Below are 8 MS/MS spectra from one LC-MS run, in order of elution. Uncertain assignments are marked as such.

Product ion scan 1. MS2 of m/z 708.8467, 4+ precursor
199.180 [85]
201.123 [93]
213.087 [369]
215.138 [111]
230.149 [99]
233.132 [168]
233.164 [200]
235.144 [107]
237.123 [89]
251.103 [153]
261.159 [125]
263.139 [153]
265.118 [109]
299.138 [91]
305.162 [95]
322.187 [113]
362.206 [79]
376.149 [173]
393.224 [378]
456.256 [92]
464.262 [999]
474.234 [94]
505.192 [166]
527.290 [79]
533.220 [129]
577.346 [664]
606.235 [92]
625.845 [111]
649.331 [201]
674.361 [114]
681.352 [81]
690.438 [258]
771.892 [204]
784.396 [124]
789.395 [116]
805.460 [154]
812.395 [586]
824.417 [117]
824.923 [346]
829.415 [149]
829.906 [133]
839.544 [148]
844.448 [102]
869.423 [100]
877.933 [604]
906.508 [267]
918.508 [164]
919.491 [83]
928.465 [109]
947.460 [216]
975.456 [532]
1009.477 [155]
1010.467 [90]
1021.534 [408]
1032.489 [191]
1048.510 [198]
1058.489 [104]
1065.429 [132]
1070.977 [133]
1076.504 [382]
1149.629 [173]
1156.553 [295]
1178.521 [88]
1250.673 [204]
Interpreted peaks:
| m/z | ion |
|---|---|
| 464.262 | y(4) |
| 577.346 | y(5) |
| 877.933 | y(15)++ |
| 812.395 | b(6) |
| 975.456 | b(7) |
| 1021.534 | y(9) |
| 1076.504 | b(8) |
| 393.224 | y(3) |
| 213.087 | int(PD) |
| 906.508 | y(8) |
| 690.438 | y(6) |
| 947.460 | a(7) |
| 771.892 | y(13)++ |
| 1250.673 | y(11) |
| 649.331 | b(5) |
| 1048.510 | a(8) |
| 376.149 | int(PDY) |
| 1149.629 | y(10) |
| 505.192 | int(PDYE) |
| 805.460 | y(7) |
| 251.103 | a(2) |
| 829.415 | y(14)++ |
| 1070.977 | b(17)++ |
| 784.396 | a(6) |
| 322.187 | y(2) |
| 625.845 | y(11)++ |
| 215.138 | int(LT) |
| 265.118 | int(TY) |
| 928.465 | y(16)++ |
| 1058.489 | b(8)-H2O |
| 869.423 | y(15)-NH3++ |
| 230.149 | int(TK) |
| 305.162 | y(2)-NH3 |
| 237.123 | int(TY-CO) |
| 681.352 | y(12)-H2O++ |
Sequence: DYRLTYYTPDYETKDTDILAAFR selected as M+2
Assignment confidence: confident
Other contenders: n/a
PTMs: none
Matched intensity: 70%
Measured neutral mass: 2831.358 Da (M+2 peak)

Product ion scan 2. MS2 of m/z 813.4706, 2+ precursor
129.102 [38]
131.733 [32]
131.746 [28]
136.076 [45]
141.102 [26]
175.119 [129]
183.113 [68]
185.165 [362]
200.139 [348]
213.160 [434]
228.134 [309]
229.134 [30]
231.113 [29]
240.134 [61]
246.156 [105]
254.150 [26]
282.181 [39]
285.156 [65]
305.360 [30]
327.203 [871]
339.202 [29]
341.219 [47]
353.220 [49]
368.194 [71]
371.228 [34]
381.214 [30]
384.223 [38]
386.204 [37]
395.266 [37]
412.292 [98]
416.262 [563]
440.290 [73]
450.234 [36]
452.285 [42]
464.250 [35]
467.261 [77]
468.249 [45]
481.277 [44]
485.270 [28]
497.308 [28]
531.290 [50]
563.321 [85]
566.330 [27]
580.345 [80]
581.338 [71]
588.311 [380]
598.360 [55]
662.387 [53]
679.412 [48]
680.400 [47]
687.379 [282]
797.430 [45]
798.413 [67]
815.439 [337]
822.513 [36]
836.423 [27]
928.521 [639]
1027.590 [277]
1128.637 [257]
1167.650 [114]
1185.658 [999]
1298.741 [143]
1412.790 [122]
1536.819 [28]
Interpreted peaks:
| m/z | ion |
|---|---|
| 1185.658 | y(12) |
| 327.203 | b(3) |
| 928.521 | y(9) |
| 416.262 | y(4) |
| 213.160 | b(2) |
| 588.311 | y(6) |
| 185.165 | a(2) |
| 200.139 | int(LN-CO) |
| 815.439 | y(8) |
| 228.134 | int(LN) |
| 687.379 | y(7) |
| 1027.590 | y(10) |
| 1128.637 | y(11) |
| 1298.741 | y(13) |
| 175.119 | y(1) |
| 1412.790 | y(14) |
| 1167.650 | y(12)-H2O |
| 246.156 | y(2) |
| 412.292 | a(4) |
| 580.345 | b(6)-H2O |
| 440.290 | b(4) |
| 798.413 | y(8)-NH3 |
| 285.156 | int(NIG) |
| 598.360 | b(6) |
| 531.290 | y(5) |
| 679.412 | b(7)-H2O |
| 341.219 | int(LNI) |
| 680.400 | b(7)-NH3 |
| 797.430 | y(8)-H2O |
| 386.204 | int(NIGT) |
| 371.228 | int(IGTV) |
| 497.308 | b(5) |
Sequence: VLNIGTVLQVGDGIAR selected as M+1
Assignment confidence: confident
Other contenders: n/a
PTMs: none
Matched intensity: 85%
Measured neutral mass: 1624.927 Da (M+1 peak)

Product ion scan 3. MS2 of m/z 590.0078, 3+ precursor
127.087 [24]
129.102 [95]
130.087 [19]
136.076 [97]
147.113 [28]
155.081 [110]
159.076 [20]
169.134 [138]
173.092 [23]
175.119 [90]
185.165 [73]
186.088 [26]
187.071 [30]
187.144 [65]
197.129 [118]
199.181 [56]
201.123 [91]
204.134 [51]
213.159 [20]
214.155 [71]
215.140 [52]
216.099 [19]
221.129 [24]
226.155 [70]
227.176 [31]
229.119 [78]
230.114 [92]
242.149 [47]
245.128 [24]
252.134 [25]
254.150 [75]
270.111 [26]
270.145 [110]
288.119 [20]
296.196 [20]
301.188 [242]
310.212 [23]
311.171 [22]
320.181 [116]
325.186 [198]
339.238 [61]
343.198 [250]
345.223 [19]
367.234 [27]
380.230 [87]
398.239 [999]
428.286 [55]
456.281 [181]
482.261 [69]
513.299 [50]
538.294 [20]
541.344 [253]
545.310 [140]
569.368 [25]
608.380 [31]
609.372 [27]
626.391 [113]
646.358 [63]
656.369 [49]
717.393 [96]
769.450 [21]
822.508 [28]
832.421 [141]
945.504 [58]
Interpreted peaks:
| m/z | ion |
|---|---|
| 398.239 | y(4) |
| 343.198 | b(3) |
| 301.188 | y(3) |
| 325.186 | b(3)-H2O |
| 456.281 | b(4) |
| 832.421 | y(8) |
| 545.310 | y(5) |
| 197.129 | b(2)-H2O |
| 626.391 | b(6) |
| 155.081 | int(GP) |
| 717.393 | y(7) |
| 129.102 | y(1)-H2O |
| 230.114 | int(TQ) |
| 201.123 | int(LD-CO) |
| 380.230 | y(4)-H2O |
| 229.119 | int(LD) |
| 254.150 | int(GPV) |
| 185.165 | int(VL-CO) |
| 214.155 | int(QI-CO) |
| 187.144 | a(2) |
| 646.358 | y(6) |
| 945.504 | y(9) |
| 199.181 | int(II-CO) |
| 428.286 | a(4) |
| 215.140 | b(2) |
| 204.134 | y(2) |
| 656.369 | y(13)++ |
| 242.149 | int(QI) |
| 227.176 | int(II) |
| 608.380 | b(6)-H2O |
| 187.071 | int(DA) |
| 147.113 | y(1) |
| 822.508 | b(8) |
| 367.234 | int(IGPV) |
| 569.368 | b(5) |
| 252.134 | int(PPG) |
| 245.128 | int(FP) |
| 127.087 | int(GP-CO) |
| 310.212 | int(PVL) |
| 173.092 | int(AT) |
| 159.076 | int(DA-CO) |
| 213.159 | int(VL) |
| 288.119 | int(DAT) |
| 130.087 | y(1)-NH3 |
Sequence: ITQIIGPVLDATFPPGK selected as M+1
Assignment confidence: confident
Other contenders: n/a
PTMs: none
Matched intensity: 76%
Measured neutral mass: 1767.002 Da (M+1 peak)

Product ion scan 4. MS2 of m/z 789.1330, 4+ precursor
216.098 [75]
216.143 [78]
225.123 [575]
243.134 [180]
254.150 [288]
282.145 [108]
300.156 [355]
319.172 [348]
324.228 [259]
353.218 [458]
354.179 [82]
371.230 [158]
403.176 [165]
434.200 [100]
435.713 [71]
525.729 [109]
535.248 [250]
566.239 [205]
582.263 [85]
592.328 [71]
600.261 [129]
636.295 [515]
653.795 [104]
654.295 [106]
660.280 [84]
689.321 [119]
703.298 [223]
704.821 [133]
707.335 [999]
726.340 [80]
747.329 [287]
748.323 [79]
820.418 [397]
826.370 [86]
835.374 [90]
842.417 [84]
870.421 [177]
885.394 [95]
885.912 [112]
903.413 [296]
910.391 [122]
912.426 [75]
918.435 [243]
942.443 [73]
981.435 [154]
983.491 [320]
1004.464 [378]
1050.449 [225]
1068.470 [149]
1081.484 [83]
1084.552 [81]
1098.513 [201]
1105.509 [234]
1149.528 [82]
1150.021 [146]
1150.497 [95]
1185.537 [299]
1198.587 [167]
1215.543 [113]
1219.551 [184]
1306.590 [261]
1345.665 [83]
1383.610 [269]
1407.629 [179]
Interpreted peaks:
| m/z | ion |
|---|---|
| 225.123 | b(2)-H2O |
| 1004.464 | y(7) |
| 300.156 | b(3) |
| 903.413 | y(6) |
| 254.150 | int(GVP) |
| 1306.590 | y(10) |
| 324.228 | int(PII) |
| 1105.509 | y(8) |
| 703.298 | y(4) |
| 566.239 | y(3) |
| 1219.551 | y(9) |
| 243.134 | b(2) |
| 1407.629 | y(11) |
| 403.176 | y(2) |
| 282.145 | b(3)-H2O |
| 654.295 | y(10)++ 13C |
| 653.795 | y(10)++ |
| 885.394 | y(15)++ |
| 216.098 | int(TGG) |
| 592.328 | int(PIIMH) |
Sequence: ELGVPIIMHDYLTGGFTSNTTLSHYC[+125.0477]R selected as M+3
Assignment confidence: confident
Other contenders: n/a
PTMs: N-ethylmaleimide on C26
Matched intensity: 35%
Measured neutral mass: 3152.503 Da (M+3 peak)

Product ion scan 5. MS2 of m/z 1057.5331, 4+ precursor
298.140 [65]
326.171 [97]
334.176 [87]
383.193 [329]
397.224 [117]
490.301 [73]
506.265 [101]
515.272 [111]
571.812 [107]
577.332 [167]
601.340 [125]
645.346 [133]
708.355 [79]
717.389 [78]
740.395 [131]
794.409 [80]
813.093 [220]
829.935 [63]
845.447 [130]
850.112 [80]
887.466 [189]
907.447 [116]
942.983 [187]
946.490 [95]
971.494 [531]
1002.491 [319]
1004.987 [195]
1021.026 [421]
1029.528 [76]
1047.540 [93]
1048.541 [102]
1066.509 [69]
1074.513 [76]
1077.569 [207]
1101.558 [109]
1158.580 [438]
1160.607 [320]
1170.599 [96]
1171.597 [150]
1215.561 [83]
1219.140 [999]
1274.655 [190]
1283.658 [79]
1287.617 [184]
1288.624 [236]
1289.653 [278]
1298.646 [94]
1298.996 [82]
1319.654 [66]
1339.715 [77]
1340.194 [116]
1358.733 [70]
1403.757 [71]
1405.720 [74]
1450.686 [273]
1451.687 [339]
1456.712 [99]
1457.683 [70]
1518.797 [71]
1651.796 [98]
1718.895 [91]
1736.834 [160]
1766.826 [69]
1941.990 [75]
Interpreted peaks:
| m/z | ion |
|---|---|
| 1219.140 | y(21)++ |
| 971.494 | y(17)++ |
| 1021.026 | y(18)++ |
| 383.193 | int(PAVD) |
| 813.093 | y(21)+++ |
| 1077.569 | y(19)++ |
| 1274.655 | y(22)-H2O++ |
| 942.983 | y(16)++ |
| 601.340 | b(6) |
| 397.224 | int(PWI) |
| 1340.194 | y(23)++ |
| 326.171 | int(DPL) |
| 1170.599 | y(20)++ |
| 1298.646 | y(35)+++ |
| 334.176 | b(3) |
| 1283.658 | y(22)++ |
| 1941.990 | y(17) |
| 1405.720 | y(24)++ |
| 1358.733 | y(12) |
| 829.935 | y(14)++ |
Sequence: GIYPAVDPLDSTSTMLQ[+0.9840]PWIVGPEHYETAQGVKQTLQR
Assignment confidence: leaning
Other contenders: GIYPAVDPLDSTSTMLQPWIVGPEHYETAQGVKQTLQR selected as M+1 (doubtful)
Measured neutral mass: 4226.103 Da

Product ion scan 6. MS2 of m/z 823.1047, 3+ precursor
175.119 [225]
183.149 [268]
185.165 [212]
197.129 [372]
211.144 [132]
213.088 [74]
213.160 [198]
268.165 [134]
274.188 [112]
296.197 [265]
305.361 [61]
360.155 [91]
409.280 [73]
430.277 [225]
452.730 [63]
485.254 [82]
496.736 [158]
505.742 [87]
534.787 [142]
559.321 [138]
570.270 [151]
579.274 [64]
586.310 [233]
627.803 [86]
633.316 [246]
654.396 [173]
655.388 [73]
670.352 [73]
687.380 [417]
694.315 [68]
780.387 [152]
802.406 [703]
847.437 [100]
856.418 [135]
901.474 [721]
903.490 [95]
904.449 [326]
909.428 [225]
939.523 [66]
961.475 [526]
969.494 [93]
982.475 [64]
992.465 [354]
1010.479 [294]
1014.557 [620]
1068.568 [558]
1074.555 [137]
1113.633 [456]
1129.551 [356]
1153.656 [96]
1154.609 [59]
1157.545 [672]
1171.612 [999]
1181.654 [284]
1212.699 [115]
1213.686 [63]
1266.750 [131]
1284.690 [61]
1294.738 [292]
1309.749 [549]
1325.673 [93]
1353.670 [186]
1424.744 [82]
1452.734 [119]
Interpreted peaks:
| m/z | ion |
|---|---|
| 901.474 | y(8) |
| 802.406 | y(7) |
| 1157.545 | b(9) |
| 1014.557 | y(9) |
| 1309.749 | y(12) |
| 1113.633 | y(10) |
| 687.380 | y(6) |
| 197.129 | int(PV) |
| 1129.551 | a(9) |
| 992.465 | b(8)-H2O |
| 1010.479 | b(8) |
| 296.197 | int(PVV) |
| 633.316 | b(5) |
| 909.428 | b(7) |
| 430.277 | y(4) |
| 175.119 | y(1) |
| 185.165 | int(VL-CO) |
| 213.160 | int(VL) |
| 1353.670 | b(11) |
| 496.736 | b(8)-H2O++ |
| 780.387 | b(6) |
| 570.270 | b(9)-H2O++ |
| 559.321 | y(5) |
| 1452.734 | b(12) |
| 1212.699 | y(11) |
| 274.188 | y(2) |
| 1325.673 | a(11) |
| 505.742 | b(8)++ |
| 627.803 | b(10)++ |
| 1424.744 | a(12) |
| 409.280 | int(PVVL) |
| 670.352 | y(6)-NH3 |
| 579.274 | b(9)++ |
Sequence: RMPTFFETFPVVLVDQEGVVR selected as M+1
Assignment confidence: confident
Other contenders: n/a
PTMs: none
Matched intensity: 61%
Measured neutral mass: 2466.292 Da (M+1 peak)

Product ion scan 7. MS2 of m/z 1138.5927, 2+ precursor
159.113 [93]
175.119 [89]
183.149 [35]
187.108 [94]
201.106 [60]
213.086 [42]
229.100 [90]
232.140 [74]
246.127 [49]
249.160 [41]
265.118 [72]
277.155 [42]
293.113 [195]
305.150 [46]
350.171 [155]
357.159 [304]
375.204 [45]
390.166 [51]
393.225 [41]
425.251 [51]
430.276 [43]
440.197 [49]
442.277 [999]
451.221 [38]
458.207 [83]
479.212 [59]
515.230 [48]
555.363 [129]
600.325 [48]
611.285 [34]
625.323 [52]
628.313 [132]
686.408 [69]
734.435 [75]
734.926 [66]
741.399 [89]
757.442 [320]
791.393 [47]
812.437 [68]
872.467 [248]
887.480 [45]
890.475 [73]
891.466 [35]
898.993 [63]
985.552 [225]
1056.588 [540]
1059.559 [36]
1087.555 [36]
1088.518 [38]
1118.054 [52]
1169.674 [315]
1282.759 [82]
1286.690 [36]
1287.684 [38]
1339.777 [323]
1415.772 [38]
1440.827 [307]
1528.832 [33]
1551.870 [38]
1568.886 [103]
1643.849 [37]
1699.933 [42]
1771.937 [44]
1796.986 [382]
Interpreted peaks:
| m/z | ion |
|---|---|
| 442.277 | y(4) |
| 1056.588 | y(10) |
| 1796.986 | y(17) |
| 1339.777 | y(13) |
| 757.442 | y(7) |
| 1169.674 | y(11) |
| 1440.827 | y(14) |
| 357.159 | int(PMQ) |
| 872.467 | y(8) |
| 985.552 | y(9) |
| 293.113 | int(YE) |
| 350.171 | b(3) |
| 628.313 | int(PMQTGL) |
| 555.363 | y(5) |
| 1568.886 | y(15) |
| 187.108 | b(2) |
| 159.113 | a(2) |
| 229.100 | int(PM) |
| 175.119 | y(1) |
| 458.207 | int(PMQT) |
| 1282.759 | y(12) |
| 232.140 | y(2) |
| 890.475 | y(17)-NH3++ |
| 265.118 | int(YE-CO) |
| 686.408 | y(6) |
| 898.993 | y(17)++ |
| 201.106 | int(PM-CO) |
| 479.212 | b(4) |
| 390.166 | int(YEP) |
| 425.251 | y(4)-NH3 |
| 515.230 | int(PMQTG) |
| 1699.933 | y(16) |
| 451.221 | a(4) |
| 1551.870 | y(15)-NH3 |
| 1088.518 | b(10)-H2O |
Sequence: SVYEPMQTGLIAIDAMIPIGR selected as M+1
Assignment confidence: confident
Other contenders: n/a
PTMs: none
Matched intensity: 82%
Measured neutral mass: 2275.171 Da (M+1 peak)

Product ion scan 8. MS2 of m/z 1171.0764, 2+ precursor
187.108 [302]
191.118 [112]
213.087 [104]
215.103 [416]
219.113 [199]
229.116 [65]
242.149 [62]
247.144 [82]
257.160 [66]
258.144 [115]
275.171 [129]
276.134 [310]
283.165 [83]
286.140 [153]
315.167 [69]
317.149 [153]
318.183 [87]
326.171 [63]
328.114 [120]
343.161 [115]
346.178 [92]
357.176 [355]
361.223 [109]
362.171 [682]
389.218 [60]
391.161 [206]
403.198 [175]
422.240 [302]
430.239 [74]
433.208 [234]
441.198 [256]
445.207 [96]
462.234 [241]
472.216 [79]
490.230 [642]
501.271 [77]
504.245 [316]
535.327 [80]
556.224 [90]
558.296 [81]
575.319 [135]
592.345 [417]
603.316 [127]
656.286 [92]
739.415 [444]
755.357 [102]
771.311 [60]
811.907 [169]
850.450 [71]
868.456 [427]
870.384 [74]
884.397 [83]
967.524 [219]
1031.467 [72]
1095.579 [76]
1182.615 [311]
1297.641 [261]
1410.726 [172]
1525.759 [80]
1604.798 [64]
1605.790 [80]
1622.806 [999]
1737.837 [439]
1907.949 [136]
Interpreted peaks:
| m/z | ion |
|---|---|
| 1622.806 | y(14) |
| 362.171 | b(3) |
| 490.230 | b(5) |
| 739.415 | y(6) |
| 1737.837 | y(15) |
| 868.456 | y(7) |
| 592.345 | y(5) |
| 215.103 | b(2) |
| 357.176 | int(QVE) |
| 504.245 | int(QVEF) |
| 1182.615 | y(10) |
| 276.134 | int(FQ) |
| 422.240 | y(3) |
| 187.108 | a(2) |
| 1297.641 | y(11) |
| 441.198 | int(IDPD) |
| 462.234 | a(5) |
| 433.208 | b(4) |
| 967.524 | y(8) |
| 219.113 | int(FA) |
| 1410.726 | y(12) |
| 811.907 | y(14)++ |
| 286.140 | int(GID) |
| 1907.949 | y(17) |
| 575.319 | y(5)-NH3 |
| 275.171 | y(2) |
| 603.316 | b(6) |
| 328.114 | int(DPD) |
| 258.144 | y(2)-NH3 |
| 191.118 | int(FA-CO) |
| 213.087 | int(DP) |
| 656.286 | int(PDLDSQ) |
| 318.183 | int(VFA) |
| 247.144 | int(VF) |
| 1605.790 | y(14)-NH3 |
| 535.327 | y(4) |
| 1525.759 | y(13) |
| 472.216 | b(5)-H2O |
| 1095.579 | y(9) |
| 850.450 | y(7)-H2O |
| 315.167 | int(SQV) |
| 257.160 | y(2)-H2O |
| 1604.798 | y(14)-H2O |
| 326.171 | int(IDP) |
| 242.149 | int(AGI) |
| 389.218 | int(LFQ) |
Sequence: DVFAGIDPDLDSQVEFGLFQK selected as M+1
Assignment confidence: confident
Other contenders: n/a
PTMs: none
Matched intensity: 85%
Measured neutral mass: 2340.138 Da (M+1 peak)

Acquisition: Protein digestion was performed with trypsin. For these measurements the instrument was Q Exactive HF and fragmentation was done by HCD.